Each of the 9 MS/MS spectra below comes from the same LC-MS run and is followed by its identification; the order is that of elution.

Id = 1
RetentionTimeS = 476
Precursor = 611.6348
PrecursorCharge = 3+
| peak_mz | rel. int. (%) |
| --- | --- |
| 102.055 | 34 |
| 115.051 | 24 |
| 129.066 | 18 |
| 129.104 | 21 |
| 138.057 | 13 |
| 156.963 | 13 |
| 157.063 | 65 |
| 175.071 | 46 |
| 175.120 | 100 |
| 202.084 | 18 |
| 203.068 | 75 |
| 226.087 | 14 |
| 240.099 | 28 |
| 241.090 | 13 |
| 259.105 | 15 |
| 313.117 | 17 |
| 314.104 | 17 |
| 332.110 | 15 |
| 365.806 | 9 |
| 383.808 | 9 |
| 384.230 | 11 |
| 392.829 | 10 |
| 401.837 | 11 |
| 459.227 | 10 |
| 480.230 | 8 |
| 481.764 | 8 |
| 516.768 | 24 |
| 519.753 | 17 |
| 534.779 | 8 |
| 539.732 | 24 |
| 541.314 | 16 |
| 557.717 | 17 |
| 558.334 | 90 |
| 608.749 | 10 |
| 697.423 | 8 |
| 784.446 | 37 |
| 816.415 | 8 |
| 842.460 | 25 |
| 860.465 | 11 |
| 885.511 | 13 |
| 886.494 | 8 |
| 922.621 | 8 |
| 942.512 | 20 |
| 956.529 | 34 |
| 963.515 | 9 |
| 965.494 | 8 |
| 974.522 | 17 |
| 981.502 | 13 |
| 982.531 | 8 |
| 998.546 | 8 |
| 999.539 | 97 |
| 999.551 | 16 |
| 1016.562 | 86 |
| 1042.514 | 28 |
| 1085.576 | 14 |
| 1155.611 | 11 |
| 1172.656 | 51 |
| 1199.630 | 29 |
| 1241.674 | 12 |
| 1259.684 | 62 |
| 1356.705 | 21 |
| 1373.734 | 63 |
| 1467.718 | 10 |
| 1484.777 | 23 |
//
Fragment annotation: y1 +R at 175.120; y5 at 558.334; y10 at 1016.562; y12 +GV at 1172.656; y13 +S at 1259.684; y14 +N at 1373.734; b2 +SD at 203.068; b3 +E at 332.110; y5-NH3 at 541.314; y6-NH3 at 697.423; y7-NH3 at 784.446; y9-NH3 at 942.512; y10-H2O at 998.546; y10-NH3 at 999.539; y12-NH3 at 1155.611; y13-H2O at 1241.674; y14-NH3 at 1356.705; y15-NH3 at 1484.777; b3-H2O at 314.104; a2 at 175.071; internal GG at 115.051; internal NS at 202.084; internal NSG at 259.105; E immonium at 102.055
Peptide: SDEQNSGVGGTSRPTGKR (prob. 90%)
Modifications: none
Calculated mass: 1831.8773 Da
Backbone bonds with an ion: 8 of 17

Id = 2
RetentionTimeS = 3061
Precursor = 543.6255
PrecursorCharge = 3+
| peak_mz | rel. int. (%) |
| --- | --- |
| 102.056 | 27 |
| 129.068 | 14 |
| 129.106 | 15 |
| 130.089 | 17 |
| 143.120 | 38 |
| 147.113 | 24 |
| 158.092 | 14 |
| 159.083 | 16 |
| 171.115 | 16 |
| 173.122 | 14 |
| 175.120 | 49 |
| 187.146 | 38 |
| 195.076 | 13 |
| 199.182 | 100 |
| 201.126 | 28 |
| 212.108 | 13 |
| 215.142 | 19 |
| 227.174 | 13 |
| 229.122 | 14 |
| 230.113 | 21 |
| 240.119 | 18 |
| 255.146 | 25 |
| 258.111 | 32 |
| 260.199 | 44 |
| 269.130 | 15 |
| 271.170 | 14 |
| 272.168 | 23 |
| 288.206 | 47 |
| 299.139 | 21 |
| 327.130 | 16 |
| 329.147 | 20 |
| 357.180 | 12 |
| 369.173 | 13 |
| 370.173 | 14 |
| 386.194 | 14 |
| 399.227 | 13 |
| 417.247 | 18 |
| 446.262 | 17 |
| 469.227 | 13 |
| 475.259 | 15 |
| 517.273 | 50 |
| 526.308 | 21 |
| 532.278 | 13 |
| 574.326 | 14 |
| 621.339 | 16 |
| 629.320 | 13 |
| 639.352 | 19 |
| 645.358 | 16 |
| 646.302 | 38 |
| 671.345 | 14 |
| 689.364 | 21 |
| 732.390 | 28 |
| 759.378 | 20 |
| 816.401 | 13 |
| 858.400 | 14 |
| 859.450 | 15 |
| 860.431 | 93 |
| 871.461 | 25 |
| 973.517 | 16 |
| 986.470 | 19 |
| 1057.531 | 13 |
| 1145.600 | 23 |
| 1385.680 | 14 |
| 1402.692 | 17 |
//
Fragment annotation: y1 +R at 175.120; y2 +L at 288.206; y3 +E at 417.247; y4 +D at 532.278; y10 at 1145.600; y12 +QE at 1402.692; b2 +LI at 227.174; b12++ at 671.345; y1-NH3 at 158.092; y7-NH3 at 871.461; y9-NH3 at 1057.531; y11-NH3++ at 629.320; y12-NH3 at 1385.680; a2 at 199.182; internal EAG at 258.111; internal QEA at 329.147; E immonium at 102.056
Peptide: LIQEAGESLRDELR (prob. 90%)
Modifications: none
Calculated mass: 1627.8529 Da
Backbone bonds with an ion: 6 of 13

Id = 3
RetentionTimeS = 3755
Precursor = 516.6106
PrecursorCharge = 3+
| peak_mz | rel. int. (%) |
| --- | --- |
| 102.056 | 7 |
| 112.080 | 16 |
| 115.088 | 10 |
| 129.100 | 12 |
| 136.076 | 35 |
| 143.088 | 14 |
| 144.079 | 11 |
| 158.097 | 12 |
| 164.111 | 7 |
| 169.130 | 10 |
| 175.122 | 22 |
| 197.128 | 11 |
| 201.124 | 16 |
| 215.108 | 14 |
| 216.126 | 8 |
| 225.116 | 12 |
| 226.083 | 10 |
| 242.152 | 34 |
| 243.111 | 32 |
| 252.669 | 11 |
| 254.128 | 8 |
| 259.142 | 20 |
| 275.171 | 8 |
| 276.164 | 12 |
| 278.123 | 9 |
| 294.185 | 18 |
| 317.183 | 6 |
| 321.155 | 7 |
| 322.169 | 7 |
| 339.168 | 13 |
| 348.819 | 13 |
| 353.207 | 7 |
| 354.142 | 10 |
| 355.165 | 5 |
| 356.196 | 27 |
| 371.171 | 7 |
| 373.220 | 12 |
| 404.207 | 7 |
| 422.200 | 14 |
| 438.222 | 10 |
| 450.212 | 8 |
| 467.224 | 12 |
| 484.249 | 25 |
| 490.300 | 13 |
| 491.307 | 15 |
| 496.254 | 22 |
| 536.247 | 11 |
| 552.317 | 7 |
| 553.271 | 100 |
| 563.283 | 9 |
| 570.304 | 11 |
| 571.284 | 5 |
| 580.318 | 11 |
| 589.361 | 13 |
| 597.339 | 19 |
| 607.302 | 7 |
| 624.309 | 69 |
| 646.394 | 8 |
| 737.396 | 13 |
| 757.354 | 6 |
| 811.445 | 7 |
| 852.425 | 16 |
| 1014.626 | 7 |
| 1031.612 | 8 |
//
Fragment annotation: y1 +R at 175.122; y2 +T at 276.164; y4 +GY at 496.254; y5 +G at 553.271; y6 +A at 624.309; y7 +I at 737.396; y8 +D at 852.425; b2 +LQ at 242.152; b3 +N at 356.196; b4 +Q at 484.249; b5 +L at 597.339; b7 +VD at 811.445; y2-NH3 at 259.142; y3-NH3 at 422.200; y5-NH3 at 536.247; b3-NH3 at 339.168; b4-NH3 at 467.224; b5-NH3 at 580.318; internal QN at 243.111; internal QNQ at 371.171; Y immonium at 136.076
Peptide: LQNQLVDIAGGYTR (prob. 99%)
Modifications: none
Calculated mass: 1546.8104 Da
Backbone bonds with an ion: 11 of 13

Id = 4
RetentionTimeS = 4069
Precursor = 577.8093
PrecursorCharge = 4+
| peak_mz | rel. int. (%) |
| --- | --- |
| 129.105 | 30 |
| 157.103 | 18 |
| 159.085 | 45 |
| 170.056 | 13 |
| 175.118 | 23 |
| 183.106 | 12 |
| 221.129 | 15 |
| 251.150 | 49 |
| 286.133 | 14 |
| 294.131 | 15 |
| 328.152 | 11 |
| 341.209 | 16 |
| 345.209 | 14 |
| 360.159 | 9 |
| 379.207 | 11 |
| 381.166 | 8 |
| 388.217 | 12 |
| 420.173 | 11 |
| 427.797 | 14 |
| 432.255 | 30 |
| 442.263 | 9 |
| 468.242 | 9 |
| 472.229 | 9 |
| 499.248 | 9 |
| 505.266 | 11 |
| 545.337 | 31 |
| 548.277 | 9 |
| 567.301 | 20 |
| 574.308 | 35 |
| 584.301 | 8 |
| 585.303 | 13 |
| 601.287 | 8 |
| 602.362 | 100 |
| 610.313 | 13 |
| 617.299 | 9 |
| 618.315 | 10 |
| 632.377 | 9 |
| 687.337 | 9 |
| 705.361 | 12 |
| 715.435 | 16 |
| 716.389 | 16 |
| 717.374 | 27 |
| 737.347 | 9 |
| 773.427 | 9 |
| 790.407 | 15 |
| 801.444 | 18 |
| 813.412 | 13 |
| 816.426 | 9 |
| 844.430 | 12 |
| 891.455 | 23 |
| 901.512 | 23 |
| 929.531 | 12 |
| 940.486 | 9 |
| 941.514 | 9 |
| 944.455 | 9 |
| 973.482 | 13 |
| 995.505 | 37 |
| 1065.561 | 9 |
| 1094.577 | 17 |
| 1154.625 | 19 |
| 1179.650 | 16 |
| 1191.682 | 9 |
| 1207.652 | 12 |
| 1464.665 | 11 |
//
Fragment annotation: y1 +R at 175.118; y4 +WVN at 574.308; b2 +LH at 251.150; b3 +Q at 379.207; b8 at 995.505; b9 +V at 1094.577; b10 +L at 1207.652
Peptide: LHQPYRAEVLPITSEWVNR (prob. 90%)
Modifications: none
Calculated mass: 2307.2124 Da
Backbone bonds with an ion: 7 of 18
Looks chimeric with: GELSSEQVDALGLSAVR (3+, m/z 577.63): y4 at 432.255; y5 at 545.337; y6 at 602.362; y9 at 901.512

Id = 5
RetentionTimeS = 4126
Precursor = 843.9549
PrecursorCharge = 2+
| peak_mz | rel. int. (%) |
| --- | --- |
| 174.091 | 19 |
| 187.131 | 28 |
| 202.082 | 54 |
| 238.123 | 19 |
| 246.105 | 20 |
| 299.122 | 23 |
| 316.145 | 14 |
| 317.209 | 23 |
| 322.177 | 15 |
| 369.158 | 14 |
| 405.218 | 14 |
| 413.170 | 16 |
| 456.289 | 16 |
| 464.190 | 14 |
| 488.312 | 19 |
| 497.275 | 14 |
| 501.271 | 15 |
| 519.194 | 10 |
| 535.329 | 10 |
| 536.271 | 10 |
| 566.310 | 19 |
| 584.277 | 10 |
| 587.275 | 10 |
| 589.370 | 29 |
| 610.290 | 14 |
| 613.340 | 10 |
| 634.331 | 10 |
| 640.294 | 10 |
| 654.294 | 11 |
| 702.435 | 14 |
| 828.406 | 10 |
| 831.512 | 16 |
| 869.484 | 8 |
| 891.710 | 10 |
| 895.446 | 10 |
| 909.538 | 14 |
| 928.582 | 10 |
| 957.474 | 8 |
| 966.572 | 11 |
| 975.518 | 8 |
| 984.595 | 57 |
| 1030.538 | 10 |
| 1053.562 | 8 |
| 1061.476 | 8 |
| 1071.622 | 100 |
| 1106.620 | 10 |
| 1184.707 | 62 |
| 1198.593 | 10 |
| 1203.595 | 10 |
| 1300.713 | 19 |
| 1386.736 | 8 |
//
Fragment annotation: y4 at 488.312; y5 +T at 589.370; y9 at 984.595; y10 +S at 1071.622; y11 +L at 1184.707; y13 +SD at 1386.736; y8-H2O at 909.538; y9-H2O at 966.572
Peptide: SVNSDLSGPQLTILSR (prob. 90%)
Modifications: none
Calculated mass: 1685.8948 Da
Backbone bonds with an ion: 6 of 15

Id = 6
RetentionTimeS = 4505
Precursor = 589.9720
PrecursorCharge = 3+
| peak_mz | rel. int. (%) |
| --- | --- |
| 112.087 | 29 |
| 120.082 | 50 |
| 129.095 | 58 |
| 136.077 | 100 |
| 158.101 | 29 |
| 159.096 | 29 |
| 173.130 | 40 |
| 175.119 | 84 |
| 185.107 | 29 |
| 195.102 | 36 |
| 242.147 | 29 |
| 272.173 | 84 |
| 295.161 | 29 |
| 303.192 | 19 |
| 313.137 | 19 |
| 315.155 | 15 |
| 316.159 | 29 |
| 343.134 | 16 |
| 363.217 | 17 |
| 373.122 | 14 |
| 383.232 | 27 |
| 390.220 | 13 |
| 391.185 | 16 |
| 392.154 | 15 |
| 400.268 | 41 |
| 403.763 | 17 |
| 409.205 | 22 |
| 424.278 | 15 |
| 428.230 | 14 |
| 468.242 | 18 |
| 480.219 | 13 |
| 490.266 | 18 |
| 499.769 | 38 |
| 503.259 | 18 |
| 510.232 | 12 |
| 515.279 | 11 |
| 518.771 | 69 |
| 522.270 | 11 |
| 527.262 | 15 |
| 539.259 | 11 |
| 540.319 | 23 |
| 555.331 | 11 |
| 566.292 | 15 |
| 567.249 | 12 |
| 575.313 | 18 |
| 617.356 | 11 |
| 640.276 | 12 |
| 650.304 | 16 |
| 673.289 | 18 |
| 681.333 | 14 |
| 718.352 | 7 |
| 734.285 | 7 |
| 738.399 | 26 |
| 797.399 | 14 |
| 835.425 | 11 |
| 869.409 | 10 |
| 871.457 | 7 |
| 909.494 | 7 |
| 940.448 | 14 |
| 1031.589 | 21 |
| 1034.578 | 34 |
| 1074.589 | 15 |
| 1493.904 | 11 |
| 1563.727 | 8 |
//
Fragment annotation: y1 +R at 175.119; y5 at 575.313; y7 +MY at 869.409; y8 +A at 940.448; y9++ +L at 527.262; b2 +IQ at 242.147; R-NH3 immonium at 112.087; Y immonium at 136.077
Peptide: IQDAVTSLAMYSEIAR (prob. 90%)
Modifications: none
Calculated mass: 1766.8873 Da
Backbone bonds with an ion: 6 of 15

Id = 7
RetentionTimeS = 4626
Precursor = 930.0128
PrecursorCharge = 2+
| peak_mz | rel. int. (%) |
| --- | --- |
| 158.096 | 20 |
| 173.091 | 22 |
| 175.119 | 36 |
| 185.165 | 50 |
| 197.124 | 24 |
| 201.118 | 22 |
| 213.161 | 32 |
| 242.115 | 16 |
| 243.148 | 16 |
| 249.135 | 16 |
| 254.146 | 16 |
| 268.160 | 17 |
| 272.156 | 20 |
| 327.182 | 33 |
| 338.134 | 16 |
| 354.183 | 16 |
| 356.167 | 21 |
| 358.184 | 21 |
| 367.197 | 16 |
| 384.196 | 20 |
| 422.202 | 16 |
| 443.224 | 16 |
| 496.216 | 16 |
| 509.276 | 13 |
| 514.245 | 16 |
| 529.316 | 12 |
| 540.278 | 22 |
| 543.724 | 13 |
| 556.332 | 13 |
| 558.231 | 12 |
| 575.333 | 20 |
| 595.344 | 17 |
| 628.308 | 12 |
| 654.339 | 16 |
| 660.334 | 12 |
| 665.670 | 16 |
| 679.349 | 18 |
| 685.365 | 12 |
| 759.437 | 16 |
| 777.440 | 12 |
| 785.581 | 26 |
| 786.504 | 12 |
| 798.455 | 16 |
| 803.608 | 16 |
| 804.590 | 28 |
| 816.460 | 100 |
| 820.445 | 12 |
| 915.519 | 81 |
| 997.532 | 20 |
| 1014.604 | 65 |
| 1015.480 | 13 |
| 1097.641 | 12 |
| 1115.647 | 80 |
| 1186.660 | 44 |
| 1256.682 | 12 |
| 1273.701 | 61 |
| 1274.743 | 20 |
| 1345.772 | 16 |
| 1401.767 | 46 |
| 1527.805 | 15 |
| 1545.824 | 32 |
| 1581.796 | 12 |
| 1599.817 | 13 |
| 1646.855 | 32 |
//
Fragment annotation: y1 +R at 175.119; y7 at 759.437; y8 +G at 816.460; y9 +V at 915.519; y10 +V at 1014.604; y11 +T at 1115.647; y12 +A at 1186.660; y13 +S at 1273.701; y15 +GA at 1401.767; y17 +GS at 1545.824; y18 +T at 1646.855; b2 +VI at 213.161; y8-H2O at 798.455; y11-H2O at 1097.641; y13-NH3 at 1256.682; y17-H2O at 1527.805; a2 at 185.165; internal AT at 173.091
Peptide: VITGSGASATVVGALTGLER (prob. 99%)
Modifications: none
Calculated mass: 1858.0160 Da
Backbone bonds with an ion: 11 of 19

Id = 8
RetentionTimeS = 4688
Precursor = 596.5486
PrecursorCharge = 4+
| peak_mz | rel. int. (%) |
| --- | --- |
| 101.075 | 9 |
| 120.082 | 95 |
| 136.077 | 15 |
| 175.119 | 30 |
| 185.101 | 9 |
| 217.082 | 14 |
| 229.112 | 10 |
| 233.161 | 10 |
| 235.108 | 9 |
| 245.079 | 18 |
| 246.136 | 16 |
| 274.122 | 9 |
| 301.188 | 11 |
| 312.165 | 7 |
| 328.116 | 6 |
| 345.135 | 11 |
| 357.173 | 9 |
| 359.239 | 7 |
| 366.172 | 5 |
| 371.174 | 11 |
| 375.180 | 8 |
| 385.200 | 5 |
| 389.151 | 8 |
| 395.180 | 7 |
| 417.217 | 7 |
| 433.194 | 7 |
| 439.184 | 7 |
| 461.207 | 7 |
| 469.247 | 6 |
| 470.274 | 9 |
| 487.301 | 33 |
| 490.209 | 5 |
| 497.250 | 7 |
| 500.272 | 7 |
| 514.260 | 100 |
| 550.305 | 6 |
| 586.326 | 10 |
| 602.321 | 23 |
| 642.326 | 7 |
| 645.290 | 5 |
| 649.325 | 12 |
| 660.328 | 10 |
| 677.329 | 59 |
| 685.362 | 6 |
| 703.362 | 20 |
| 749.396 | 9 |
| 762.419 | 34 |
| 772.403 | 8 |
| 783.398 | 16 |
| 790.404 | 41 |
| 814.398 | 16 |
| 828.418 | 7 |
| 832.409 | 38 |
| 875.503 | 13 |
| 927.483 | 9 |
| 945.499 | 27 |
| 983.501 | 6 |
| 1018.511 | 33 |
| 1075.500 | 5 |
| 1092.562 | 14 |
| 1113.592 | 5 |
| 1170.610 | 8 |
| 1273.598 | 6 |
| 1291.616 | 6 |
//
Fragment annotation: y1 +R at 175.119; y3 +LA at 359.239; y4 +Q at 487.301; y5 +D at 602.321; y6 +T at 703.362; y7 +E at 832.409; y8 +I at 945.499; y9 +F at 1092.562; b4 at 514.260; b5 +Y at 677.329; b6 +L at 790.404; b8 +LD at 1018.511; b11 +EGS at 1291.616; y4-NH3 at 470.274; y6-H2O at 685.362; y7-H2O at 814.398; y8-H2O at 927.483; b6-H2O at 772.403; b11-H2O at 1273.598; a5 at 649.325; internal TD at 217.082; internal SF at 235.108; internal DQL at 357.173; F immonium at 120.082; Y immonium at 136.077
Peptide: ERLDYLLDEGSFIETDQLAR (prob. 99%)
Modifications: none
Calculated mass: 2382.1703 Da
Backbone bonds with an ion: 12 of 19

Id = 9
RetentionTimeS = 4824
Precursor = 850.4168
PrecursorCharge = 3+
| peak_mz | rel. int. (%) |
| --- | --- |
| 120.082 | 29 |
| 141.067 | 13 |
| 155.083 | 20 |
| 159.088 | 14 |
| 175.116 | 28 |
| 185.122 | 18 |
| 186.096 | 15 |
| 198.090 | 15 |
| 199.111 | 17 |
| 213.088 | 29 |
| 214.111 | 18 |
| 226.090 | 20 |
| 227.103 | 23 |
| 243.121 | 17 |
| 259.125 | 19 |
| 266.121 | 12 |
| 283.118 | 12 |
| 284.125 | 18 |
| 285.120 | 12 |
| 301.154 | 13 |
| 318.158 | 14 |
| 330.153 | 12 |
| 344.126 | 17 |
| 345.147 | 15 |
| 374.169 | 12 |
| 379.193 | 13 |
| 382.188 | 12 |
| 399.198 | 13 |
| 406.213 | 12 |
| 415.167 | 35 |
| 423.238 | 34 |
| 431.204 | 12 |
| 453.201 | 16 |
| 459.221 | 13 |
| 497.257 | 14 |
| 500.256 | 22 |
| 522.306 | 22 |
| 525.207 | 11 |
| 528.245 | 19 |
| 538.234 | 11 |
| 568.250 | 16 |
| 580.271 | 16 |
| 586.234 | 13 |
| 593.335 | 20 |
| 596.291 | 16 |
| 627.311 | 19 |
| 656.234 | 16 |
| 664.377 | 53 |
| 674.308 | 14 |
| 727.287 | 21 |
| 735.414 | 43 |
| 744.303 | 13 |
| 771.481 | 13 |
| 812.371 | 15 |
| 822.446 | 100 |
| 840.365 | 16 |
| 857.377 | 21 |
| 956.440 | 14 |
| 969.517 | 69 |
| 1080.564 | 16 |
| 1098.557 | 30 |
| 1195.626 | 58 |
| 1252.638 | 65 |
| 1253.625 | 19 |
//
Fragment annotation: y1 +R at 175.116; y3 +FT at 423.238; y4 +V at 522.306; y5 +A at 593.335; y6 +A at 664.377; y7 +A at 735.414; y8 +S at 822.446; y9 +F at 969.517; y10 +E at 1098.557; y11 +P at 1195.626; y12 +G at 1252.638; b8 at 744.303; b9 +L at 857.377; b10 +V at 956.440; y3-NH3 at 406.213; y10-H2O at 1080.564; b2-H2O at 141.067; b3-H2O at 198.090; b7-NH3 at 656.234; b9-NH3 at 840.365; internal GP at 155.083; internal PD at 213.088; internal PE at 227.103; internal GPE at 284.125; internal PDM at 344.126; internal PEF at 374.169; internal VNQG at 399.198; internal PDMA at 415.167; internal PDMAL at 528.245; F immonium at 120.082
Peptide: ASGNPDMALVVNQGPEFSAAAVFTR (prob. 99%)
Modifications: none
Calculated mass: 2548.2380 Da
Backbone bonds with an ion: 14 of 24

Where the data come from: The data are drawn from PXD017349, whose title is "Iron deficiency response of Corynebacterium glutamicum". Sample organism: Corynebacterium glutamicum ATCC 13032. Conditions of this sample: strain: ATCC 13032; genotype: wild type; material: cells; medium: glucose minimal medium; time: late exponential phase; treatment: regular iron; dose: 36 µM iron. The digest was prepared with trypsin. Run on TripleTOF 6600.